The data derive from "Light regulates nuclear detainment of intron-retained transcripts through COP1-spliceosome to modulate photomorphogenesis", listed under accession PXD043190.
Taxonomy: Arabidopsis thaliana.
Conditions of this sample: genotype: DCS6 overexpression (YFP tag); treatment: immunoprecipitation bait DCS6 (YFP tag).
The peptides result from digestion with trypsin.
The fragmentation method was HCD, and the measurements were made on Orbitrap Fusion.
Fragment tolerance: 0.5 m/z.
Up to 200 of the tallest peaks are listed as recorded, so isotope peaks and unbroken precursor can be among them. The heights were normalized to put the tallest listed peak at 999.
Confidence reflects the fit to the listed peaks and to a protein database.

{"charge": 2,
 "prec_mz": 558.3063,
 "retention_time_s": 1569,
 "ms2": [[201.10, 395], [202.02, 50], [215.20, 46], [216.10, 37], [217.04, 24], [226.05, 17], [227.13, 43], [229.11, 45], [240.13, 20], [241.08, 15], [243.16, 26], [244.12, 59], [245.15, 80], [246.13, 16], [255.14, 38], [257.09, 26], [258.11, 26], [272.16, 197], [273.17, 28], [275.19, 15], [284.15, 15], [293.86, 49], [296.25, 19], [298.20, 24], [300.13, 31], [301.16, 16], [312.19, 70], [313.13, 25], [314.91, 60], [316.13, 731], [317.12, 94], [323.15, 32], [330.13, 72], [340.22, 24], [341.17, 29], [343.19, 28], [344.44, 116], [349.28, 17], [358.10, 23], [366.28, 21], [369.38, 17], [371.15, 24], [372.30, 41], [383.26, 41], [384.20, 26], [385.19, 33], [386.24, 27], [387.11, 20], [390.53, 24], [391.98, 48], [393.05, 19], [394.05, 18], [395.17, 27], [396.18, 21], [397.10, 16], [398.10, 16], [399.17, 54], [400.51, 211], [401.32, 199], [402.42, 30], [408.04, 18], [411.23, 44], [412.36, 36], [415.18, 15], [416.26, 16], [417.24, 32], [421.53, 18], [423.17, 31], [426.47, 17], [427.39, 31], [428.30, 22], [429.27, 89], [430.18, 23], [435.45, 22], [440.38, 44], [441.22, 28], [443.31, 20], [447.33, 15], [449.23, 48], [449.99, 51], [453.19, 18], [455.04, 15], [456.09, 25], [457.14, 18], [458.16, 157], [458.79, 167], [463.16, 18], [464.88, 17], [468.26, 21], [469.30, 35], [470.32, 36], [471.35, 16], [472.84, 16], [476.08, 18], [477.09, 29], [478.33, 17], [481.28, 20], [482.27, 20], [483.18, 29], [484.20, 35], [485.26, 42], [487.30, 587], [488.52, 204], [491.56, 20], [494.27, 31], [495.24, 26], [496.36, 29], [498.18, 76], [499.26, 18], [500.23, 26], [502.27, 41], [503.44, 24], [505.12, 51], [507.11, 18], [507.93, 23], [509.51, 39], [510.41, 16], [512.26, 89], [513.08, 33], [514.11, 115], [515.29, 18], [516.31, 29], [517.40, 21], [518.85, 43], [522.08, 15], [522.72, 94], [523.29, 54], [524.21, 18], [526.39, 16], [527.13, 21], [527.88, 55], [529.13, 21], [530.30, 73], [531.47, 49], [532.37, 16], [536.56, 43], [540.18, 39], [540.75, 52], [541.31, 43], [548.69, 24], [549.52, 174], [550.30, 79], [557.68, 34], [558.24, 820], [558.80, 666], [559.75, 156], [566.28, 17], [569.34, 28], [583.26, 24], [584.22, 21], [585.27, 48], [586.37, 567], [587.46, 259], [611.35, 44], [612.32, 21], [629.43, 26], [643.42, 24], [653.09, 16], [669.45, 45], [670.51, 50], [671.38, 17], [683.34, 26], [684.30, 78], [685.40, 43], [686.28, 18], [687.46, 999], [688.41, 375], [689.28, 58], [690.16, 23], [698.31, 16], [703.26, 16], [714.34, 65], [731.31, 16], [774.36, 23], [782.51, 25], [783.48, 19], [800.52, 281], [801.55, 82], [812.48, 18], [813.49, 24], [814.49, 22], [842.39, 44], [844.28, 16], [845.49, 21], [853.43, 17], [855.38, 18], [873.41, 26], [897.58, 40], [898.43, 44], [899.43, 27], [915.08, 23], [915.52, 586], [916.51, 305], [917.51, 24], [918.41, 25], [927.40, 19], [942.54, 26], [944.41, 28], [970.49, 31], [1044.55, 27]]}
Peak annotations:
- 272.16: y2
- 487.30: y4
- 586.37: y5
- 687.46: y6
- 344.44: y6++
- 800.52: y7
- 915.52: y8
- 458.16: y8++
- 1044.55: y9
- 522.72: y9++
- 201.10: b2
- 316.13: b3
- 429.27: b4
- 530.30: b5
- 469.30: y4-H2O
- 669.45: y6-H2O
- 782.51: y7-H2O
- 411.23: b4-H2O
- 512.26: b5-H2O
- 611.35: b6-H2O
- 549.52: precursor-H2O++
- 430.18: b4 M+1
- 513.08: b5-H2O M+1
- 587.46: y5 M+1
- 612.32: b6-H2O M+1
- 688.41: y6 M+1
- 801.55: y7 M+1
- 916.51: y8 M+1
Candidates:
1. AEDLTVSKPR (high, 99%)
Formula: C47H82N14O17
Calculated mass: 1114.5982 Da
Precursor error: -0.2 ppm
Share of listed intensity explained: 46%
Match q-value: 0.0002
Precursor neutral mass: 1114.598 Da